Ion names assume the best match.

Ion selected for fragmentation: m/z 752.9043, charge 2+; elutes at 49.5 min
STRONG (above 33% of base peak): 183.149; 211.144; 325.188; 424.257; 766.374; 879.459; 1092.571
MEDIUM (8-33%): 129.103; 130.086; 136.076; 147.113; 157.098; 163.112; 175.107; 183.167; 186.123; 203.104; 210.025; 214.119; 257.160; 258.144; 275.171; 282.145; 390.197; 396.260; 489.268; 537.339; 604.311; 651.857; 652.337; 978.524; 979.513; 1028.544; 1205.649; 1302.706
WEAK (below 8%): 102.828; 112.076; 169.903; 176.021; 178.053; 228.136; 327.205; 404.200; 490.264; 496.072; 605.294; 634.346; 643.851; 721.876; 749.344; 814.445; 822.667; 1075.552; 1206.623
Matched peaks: int PI-CO (183.149), y9 (1092.571), y7 (879.459), int PIN (325.188), int PINV (424.257), y6 (766.374), int PI (211.144), y3 (390.197), y1-NH3 (130.086), y2 (275.171), y5 (652.337), y11(2+) (651.857), y8 (978.524), y11 (1302.706), a2 (175.107), y2-NH3 (258.144), y10 (1205.649), b2 (203.104), y4 (489.268), y1-H2O (129.103), int NV (214.119), y2-H2O (257.160), y1 (147.113), b3-H2O (282.145), immonium Y (136.076), int NV-CO (186.123), int PINVI (537.339), int VINY (490.264), y6-NH3 (749.344), int INV (327.205), int IN (228.136), y9-NH3 (1075.552)
Peptide call: TTPINVINYVDQK
Conf.: confident
Molecular formula: C67H109N17O22; Precursor error: +0.5 ppm; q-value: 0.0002; Measured neutral mass: 1503.794 Da

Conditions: The digest was prepared with trypsin. Spectra were acquired by HCD fragmentation; the instrument was Q Exactive.